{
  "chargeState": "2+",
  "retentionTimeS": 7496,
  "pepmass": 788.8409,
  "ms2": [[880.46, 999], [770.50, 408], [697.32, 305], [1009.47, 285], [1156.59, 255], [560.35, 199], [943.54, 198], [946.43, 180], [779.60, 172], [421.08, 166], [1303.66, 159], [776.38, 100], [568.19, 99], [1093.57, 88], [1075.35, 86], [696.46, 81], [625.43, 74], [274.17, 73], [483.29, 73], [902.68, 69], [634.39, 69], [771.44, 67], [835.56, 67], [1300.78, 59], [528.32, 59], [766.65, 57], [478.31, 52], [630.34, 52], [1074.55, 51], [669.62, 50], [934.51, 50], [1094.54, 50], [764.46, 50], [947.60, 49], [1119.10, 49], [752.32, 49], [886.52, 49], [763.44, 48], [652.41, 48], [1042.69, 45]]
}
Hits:
#1 (+57.02)-TDFFEPSAFDMGR - 0.70
#2 anything else - 0.30
Precursor neutral mass: 1575.667 Da
Peak labels: b2 (274.17); b3 (421.08); y4 (478.31); b4 (568.19); y5 (625.43); y11^2 (652.41); y6 (696.46); b5 (697.32); b6-H2O (776.38); p-H2O^2 (779.60); y8 (880.46); b8-H2O (934.51); y9 (1009.47); y10 (1156.59); y11 (1303.66)

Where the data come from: Sample origin: Bacillus subtilis subsp. subtilis str. 168. Recorded for this sample: strain: 168 trp+; material: cells; extract: trypsin digest; method: LTQ Orbitrap Elite, CID. Proteins were cut into peptides with trypsin. Fragmentation | CID. Low-resolution MS/MS; allow 0.5 m/z on fragment masses.